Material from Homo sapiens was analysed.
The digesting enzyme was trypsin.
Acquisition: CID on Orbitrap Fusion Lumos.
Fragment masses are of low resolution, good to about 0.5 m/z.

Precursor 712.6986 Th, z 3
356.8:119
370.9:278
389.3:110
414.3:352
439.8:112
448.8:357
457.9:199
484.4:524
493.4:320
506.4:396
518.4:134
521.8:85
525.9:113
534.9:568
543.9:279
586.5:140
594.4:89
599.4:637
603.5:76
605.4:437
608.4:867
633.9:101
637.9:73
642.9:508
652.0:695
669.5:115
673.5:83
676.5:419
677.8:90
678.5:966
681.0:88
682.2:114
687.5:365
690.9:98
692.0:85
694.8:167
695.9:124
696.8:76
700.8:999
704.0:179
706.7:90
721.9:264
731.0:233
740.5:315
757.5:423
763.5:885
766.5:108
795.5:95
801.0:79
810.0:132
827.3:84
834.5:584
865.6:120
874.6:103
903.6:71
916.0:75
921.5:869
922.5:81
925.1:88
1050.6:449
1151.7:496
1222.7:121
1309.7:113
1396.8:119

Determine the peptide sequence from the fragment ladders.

The uncharged mass of the precursor at m/z 712.6986 (3+) is 2135.074 Da.

The y series is read from the C-terminus and starts from water plus a proton (19.018):
y? 389.3: +370.3 = an open gap
y? 518.4: +129.1 = E
y? 605.4: +87.0 = S
y? 676.5: +71.1 = A
y? 763.5: +87.0 = S
y? 834.5: +71.0 = A
y? 921.5: +87.0 = S
y? 1050.6: +129.1 = E
y? 1151.7: +101.1 = T
y? 1222.7: +71.0 = A
y? 1309.7: +87.0 = S
y? 1396.8: +87.1 = S
Last y ion to MH+: 739.3 = an open gap

With a proton (1.007) as the starting point, the b ladder from the N-terminus reads:
b2 506.4: +505.4 = perhaps E + F, or E + M(+15.99), or L/I + Y, after taking off the terminal +229.16 (order unknown)
b3 603.5: +97.1 = P
b4 740.5: +137.0 = H

Together the steps give [505.4 Da]PHSSATESASASE[370.3 Da], with each open stretch written as its mass.

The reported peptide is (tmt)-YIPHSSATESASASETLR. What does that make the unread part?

(tmt)-YI accounts for the 505.4 gap (calc. 505.310).
TLR accounts for the 370.3 gap (calc. 370.233).
Calculated mass 2135.070 Da; observed 2135.074 Da.

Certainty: 0.99
Interpreted peaks:
mz,ion
678.5,b11-H2O²⁺
763.5,y7
921.5,y9
608.4,b9²⁺
652.0,b10²⁺
599.4,b9-H2O²⁺
834.5,y8
642.9,b10-H2O²⁺
1151.7,y11
1050.6,y10
605.4,y5
757.5,b13-H2O²⁺
676.5,y6
506.4,b2
687.5,b11²⁺
414.3,b5²⁺
493.4,b7²⁺
740.5,b4
543.9,b8²⁺
370.9,b4²⁺
721.9,b12-H2O²⁺
731.0,b12²⁺
457.9,b6²⁺
518.4,y4
810.0,b14²⁺
1222.7,y12
865.6,b15-H2O²⁺
1396.8,y14
1309.7,y13
525.9,y10²⁺
389.3,y3
766.5,b13²⁺
874.6,b15²⁺
706.7,precursor-H2O³⁺
925.1,b16²⁺
922.5,y9 iso1
801.0,b14-H2O²⁺
603.5,b3
916.0,b16-H2O²⁺
903.6,y9-H2O